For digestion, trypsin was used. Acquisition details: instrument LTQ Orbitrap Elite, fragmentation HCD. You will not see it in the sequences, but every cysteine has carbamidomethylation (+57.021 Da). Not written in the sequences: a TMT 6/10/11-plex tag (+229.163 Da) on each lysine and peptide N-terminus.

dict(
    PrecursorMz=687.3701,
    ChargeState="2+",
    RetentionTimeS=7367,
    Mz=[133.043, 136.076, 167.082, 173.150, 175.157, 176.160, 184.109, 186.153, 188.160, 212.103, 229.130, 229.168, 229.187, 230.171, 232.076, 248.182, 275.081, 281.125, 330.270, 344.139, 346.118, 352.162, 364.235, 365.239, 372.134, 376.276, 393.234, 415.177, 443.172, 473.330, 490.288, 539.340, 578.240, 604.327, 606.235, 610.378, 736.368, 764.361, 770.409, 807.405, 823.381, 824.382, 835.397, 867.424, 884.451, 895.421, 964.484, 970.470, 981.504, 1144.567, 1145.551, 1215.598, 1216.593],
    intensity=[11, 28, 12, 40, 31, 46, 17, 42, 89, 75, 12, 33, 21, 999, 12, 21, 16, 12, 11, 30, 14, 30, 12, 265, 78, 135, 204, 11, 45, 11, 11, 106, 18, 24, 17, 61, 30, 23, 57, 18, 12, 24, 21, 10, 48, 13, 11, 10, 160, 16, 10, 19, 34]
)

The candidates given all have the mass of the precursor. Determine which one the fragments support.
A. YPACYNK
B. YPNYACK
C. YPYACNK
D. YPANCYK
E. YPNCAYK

YPNCAYK, candidate E. b and y ions matched: 5 for A, 7 for B, 5 for C, 7 for D and 11 for E.

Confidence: firm
Ions assigned: 133.043 (imm C(cam)); 136.076 (imm Y); 230.171 (cleaved tag); 346.118 (int(NCA)); 365.239 (a1); 372.134 (int(PNC)); 376.276 (y1); 393.234 (b1); 443.172 (int(PNCA)); 490.288 (b2); 539.340 (y2); 604.327 (b3); 606.235 (int(PNCAY)); 610.378 (y3); 736.368 (a4); 764.361 (b4); 770.409 (y4); 807.405 (a5); 835.397 (b5); 867.424 (y5-NH3); 884.451 (y5); 964.484 (y6-NH3); 981.504 (y6)